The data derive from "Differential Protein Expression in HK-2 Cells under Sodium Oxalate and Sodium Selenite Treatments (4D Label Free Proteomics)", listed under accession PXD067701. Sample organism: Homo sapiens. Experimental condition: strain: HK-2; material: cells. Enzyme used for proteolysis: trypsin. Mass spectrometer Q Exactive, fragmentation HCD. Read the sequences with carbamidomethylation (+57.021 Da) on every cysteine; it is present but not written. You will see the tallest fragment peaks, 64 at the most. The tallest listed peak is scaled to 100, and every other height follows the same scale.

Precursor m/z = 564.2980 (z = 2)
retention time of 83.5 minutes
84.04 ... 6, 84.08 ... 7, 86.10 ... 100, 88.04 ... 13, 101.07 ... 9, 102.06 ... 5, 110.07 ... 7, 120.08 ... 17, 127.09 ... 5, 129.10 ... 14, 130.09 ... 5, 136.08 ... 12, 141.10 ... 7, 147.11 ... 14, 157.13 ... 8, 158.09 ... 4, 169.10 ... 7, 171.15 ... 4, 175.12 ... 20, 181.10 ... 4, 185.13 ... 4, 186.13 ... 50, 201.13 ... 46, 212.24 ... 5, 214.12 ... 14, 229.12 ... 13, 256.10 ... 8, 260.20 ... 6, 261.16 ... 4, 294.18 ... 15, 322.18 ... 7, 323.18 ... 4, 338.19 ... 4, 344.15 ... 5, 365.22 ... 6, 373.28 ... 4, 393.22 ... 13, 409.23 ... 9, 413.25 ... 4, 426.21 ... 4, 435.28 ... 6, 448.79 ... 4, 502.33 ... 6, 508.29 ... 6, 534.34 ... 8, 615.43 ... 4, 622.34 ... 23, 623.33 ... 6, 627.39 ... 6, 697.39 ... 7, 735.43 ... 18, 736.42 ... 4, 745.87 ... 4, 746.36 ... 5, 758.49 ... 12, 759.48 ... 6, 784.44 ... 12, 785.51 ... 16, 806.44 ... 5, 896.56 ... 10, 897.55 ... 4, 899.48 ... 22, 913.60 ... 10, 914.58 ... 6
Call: DLDSYVFLR, confident, 99%
PTMs: none
Formula: C52H78N12O16
Error: +13.8 ppm
Explained intensity: 41%
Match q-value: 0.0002
Source protein: DNA replication complex GINS protein SLD5 (GINS4, Q9BRT9)
Residues: 166-174
Measured neutral mass: 1126.581 Da
Termini: one end was not made by the enzyme
Annotation:
86.10 L/I immonium
88.04 a1
120.08 F immonium
136.08 Y immonium
158.09 y1-NH3
175.12 y1
201.13 a2
229.12 b2
261.16 internal FL
344.15 b3
435.28 y3
534.34 y4
697.39 y5
784.44 y6
899.48 y7